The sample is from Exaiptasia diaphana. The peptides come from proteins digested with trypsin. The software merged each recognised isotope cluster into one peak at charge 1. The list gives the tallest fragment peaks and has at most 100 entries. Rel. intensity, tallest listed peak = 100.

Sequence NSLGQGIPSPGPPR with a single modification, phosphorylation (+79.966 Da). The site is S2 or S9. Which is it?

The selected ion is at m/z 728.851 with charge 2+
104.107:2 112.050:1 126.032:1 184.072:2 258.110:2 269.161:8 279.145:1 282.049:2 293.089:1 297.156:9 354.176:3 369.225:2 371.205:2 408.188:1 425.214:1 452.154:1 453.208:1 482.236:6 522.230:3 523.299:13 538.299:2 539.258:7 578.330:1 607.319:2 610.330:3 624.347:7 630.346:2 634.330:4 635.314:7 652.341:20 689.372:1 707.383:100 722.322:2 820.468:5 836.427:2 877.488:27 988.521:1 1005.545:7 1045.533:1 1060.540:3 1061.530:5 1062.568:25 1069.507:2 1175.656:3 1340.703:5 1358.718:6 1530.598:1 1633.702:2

Modification at S2 explains y7 at 707.383, y9 at 877.488 and y11 at 1062.568; modification at S9 does not. The answer is S2, corresponding to NS[Phospho]LGQGIPSPGPPR.

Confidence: 99%
Peaks accounted for:
- 369.23: y3
- 523.30: y5
- 610.33: y6
- 707.38: y7
- 820.47: y8
- 877.49: y9
- 1005.55: y10
- 1062.57: y11
- 1175.66: y12
- 282.05: b2
- 452.15: b4
- 689.37: y7-H2O
- 988.52: y10-NH3
- 184.07: b2-H3PO4
- 297.16: b3-H3PO4
- 354.18: b4-H3PO4
- 482.24: b5-H3PO4
- 539.26: b6-H3PO4
- 652.34: b7-H3PO4
- 836.43: b9-H3PO4